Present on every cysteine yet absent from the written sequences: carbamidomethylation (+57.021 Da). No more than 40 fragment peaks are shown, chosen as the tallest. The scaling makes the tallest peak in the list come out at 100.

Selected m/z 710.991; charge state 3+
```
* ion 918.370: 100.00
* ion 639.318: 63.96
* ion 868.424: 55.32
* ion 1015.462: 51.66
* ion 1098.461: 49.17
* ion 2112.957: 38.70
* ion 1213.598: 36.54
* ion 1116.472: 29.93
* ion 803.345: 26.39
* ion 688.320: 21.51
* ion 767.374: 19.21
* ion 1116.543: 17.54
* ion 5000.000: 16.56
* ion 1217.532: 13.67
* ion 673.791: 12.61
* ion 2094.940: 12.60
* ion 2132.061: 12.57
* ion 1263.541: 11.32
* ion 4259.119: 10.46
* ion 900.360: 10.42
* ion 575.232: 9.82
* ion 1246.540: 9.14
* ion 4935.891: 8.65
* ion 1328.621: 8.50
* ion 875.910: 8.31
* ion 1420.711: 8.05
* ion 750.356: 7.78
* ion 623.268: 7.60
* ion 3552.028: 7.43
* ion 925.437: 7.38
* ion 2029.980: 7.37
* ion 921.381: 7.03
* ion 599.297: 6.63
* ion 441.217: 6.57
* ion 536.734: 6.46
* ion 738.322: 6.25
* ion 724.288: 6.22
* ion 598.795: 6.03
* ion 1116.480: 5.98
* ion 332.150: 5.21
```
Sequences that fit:
* HGHNELDDPTFTQPTMYK [0.99]
PTMs: none; Calculated monoisotopic mass: 2129.9477 Da; Matched intensity: 67%; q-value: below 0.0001; Residues the ladder does not order: H1-H3, N4-E5, P14-T15, M16-K18
Assigned peaks:
y3 441.217
y5 639.318
y6 767.374
y7 868.424
y9 1116.543
y10 1213.598
y11 1328.621
b3 332.150
b5 575.232
b6 688.320
b7 803.345
b8 918.370
b10 1116.472
b11 1263.541
y6-NH3 750.356
b8-H2O 900.360
b10-H2O 1098.461
b11-H2O 2+ 623.268
b12-H2O 2+ 673.791
b13-NH3 2+ 738.322

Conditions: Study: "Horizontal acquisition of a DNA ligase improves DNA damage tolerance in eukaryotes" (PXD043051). Source species: Adineta vaga. Sample conditions: material: whole animal soluble protein extract. Digestion: trypsin. Data acquired on timsTOF Pro.